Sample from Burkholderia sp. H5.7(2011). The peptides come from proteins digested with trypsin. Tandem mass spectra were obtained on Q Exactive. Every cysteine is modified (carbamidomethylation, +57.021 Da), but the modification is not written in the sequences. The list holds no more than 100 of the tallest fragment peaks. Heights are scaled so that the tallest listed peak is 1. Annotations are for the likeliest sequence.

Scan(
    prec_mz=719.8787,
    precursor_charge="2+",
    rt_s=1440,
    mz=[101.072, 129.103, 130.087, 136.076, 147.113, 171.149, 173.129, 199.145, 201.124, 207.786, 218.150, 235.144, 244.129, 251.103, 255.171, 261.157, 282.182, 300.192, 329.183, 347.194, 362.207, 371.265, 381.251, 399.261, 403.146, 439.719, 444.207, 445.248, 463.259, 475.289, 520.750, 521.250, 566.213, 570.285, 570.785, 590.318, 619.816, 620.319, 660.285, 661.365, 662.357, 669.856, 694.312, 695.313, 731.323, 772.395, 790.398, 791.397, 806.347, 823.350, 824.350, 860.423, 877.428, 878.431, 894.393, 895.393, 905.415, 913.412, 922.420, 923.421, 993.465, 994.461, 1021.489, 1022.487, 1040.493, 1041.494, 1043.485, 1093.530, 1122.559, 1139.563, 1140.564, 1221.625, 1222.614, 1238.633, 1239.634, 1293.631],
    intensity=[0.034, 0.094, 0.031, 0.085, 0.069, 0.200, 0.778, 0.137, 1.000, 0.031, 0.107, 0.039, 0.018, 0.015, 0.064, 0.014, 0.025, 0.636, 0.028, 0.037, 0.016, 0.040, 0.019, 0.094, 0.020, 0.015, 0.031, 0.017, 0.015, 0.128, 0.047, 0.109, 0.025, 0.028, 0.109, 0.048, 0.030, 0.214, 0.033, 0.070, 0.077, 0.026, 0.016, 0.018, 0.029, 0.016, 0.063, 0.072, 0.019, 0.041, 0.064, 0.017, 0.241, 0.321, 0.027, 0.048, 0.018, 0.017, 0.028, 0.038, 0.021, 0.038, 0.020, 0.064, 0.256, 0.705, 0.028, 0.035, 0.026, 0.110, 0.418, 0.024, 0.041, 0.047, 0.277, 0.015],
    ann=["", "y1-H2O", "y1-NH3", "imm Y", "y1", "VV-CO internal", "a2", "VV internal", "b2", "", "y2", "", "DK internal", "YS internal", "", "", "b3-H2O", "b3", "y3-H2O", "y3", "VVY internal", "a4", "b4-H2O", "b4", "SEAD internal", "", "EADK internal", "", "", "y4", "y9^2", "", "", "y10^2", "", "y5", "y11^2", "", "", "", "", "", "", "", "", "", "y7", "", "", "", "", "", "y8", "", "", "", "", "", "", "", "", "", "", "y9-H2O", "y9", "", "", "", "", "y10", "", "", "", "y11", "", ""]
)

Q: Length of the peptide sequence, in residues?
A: A total of 13 residues.

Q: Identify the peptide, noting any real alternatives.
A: TVVVYSEADKEAK [almost certain, 99%]

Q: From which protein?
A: Biotin carboxylase (accC, A0AA89CHN6, Burkholderia cepacia), residues 28 to 40; number of other genes with the same peptide: 4.

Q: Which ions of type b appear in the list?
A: b2, b3 and b4.

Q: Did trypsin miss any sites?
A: The number of missed sites is 1: after K10.

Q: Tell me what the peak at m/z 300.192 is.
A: m/z 300.192 = b3; the first 3 residues (TVV), charge 1+.